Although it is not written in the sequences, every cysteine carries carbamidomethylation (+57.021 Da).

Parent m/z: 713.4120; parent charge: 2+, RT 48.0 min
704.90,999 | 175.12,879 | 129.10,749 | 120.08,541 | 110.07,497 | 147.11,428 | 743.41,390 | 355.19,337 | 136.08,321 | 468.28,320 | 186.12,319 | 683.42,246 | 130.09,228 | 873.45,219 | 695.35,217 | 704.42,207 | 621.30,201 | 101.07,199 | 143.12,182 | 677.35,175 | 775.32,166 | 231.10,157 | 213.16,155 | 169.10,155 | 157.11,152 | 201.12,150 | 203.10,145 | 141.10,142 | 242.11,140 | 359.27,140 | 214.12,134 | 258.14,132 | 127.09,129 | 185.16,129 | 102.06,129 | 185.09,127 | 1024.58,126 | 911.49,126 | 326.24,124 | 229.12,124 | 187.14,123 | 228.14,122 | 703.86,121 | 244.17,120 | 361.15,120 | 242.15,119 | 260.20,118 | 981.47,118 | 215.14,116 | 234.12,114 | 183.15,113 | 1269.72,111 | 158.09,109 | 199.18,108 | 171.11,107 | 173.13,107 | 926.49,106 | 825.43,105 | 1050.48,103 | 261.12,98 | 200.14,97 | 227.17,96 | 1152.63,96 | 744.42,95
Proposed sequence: RGSLLSEPAIQVR (prob. 99%)
Mods: none
Elemental formula: C61H108N20O19
Monoisotopic mass: 1424.8100 Da
Intensity explained: 28%
Cleavages seen: 6 of 12
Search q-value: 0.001
Precursor neutral mass: 1424.809 Da
Ion assignments: 175.12 [y1] | 683.42 [y6] | 1269.72 [y12] | 743.41 [b7] | 911.49 [b9] | 1024.58 [b10] | 1152.63 [b11] | 157.11 [y1-H2O] | 158.09 [y1-NH3] | 704.90 [prec-NH3++] | 258.14 [internal-GSL] | 101.07 [imm. Q] | 102.06 [imm. E]

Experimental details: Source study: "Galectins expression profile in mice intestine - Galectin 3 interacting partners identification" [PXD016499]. Sample from Mus musculus. Sample details: strain: C57BL/6; material: jejunum enterocytes. Enzyme used for proteolysis: trypsin. Fragmentation used: HCD.